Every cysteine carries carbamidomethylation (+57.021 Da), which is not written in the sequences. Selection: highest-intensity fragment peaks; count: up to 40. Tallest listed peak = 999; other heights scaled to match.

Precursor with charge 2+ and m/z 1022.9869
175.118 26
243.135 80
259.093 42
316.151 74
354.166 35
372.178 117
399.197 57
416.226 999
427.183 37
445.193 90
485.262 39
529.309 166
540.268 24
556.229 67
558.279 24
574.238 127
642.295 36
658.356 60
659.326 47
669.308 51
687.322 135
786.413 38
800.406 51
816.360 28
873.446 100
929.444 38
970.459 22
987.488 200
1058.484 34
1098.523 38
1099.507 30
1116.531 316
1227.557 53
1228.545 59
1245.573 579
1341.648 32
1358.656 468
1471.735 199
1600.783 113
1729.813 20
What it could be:
1. SDLEELLEENSQEIPSGR (confidence 99%)
Modified residues: none
Monoisotopic mass: 2043.9597 Da
Mass error: -0.2 ppm
Backbone bonds with an ion: 13 of 17
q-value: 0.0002
Protein match: Poly [ADP-ribose] polymerase (LOC113495048, A0A7E5VMM1)
Organism: Trichoplusia ni
Labelled peaks:
175.118	y1+
243.135	int(LE)
259.093	int(EE)
316.151	b3+
354.166	int(LEE-H2O)
372.178	int(LEE)
399.197	y4-NH3+
416.226	y4+
427.183	b4-H2O+
445.193	b4+
485.262	int(LEEL)
529.309	y5+
556.229	b5-H2O+
574.238	b5+
658.356	y6+
659.326	a6+
669.308	b6-H2O+
687.322	b6+
786.413	y7+
800.406	b7+
873.446	y8+
929.444	b8+
970.459	y9-NH3+
987.488	y9+
1058.484	b9+
1098.523	y10-H2O+
1099.507	y10-NH3+
1116.531	y10+
1227.557	y11-H2O+
1228.545	y11-NH3+
1245.573	y11+
1358.656	y12+
1471.735	y13+
1600.783	y14+
1729.813	y15+

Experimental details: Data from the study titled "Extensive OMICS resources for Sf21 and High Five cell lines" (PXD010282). Organisms in this study: Spodoptera frugiperda and Trichoplusia ni. Protease for the digest: trypsin. Fragments with a clear isotope pattern were recalculated as singly charged ions.